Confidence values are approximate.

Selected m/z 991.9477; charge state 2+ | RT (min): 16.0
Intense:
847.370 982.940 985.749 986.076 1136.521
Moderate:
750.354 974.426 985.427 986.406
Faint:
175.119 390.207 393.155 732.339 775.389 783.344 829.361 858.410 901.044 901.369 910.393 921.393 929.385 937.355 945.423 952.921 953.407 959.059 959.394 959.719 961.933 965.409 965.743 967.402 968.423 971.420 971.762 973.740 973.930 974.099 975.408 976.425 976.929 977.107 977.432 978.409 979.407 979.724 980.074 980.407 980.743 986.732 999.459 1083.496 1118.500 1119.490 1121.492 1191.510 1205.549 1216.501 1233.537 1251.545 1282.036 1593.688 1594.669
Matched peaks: 175.119 (y1 +R), 390.207 (y3 +QS), 999.459 (y9), 1136.521 (y10 +H), 1251.545 (y11 +N[+0.9840]), 732.339 (b7), 847.370 (b8 +N[+0.9840]), 1121.492 (b10 +HH), 1593.688 (b15), 1118.500 (y10-18), 1119.490 (y10-17), 1233.537 (y11-18), 829.361 (b8-18), 967.402 (b9-17), 982.940 (p-18(2+))
Proposed sequence: WSGSASRN[+0.9840]HHGSAQEQSR
Confidence: low, 55%

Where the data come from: The sample was prepared from Homo sapiens. Experimental condition: material: reconstructed human epidermis. Digestion of the proteins employed trypsin. The instrument used was Q Exactive HF.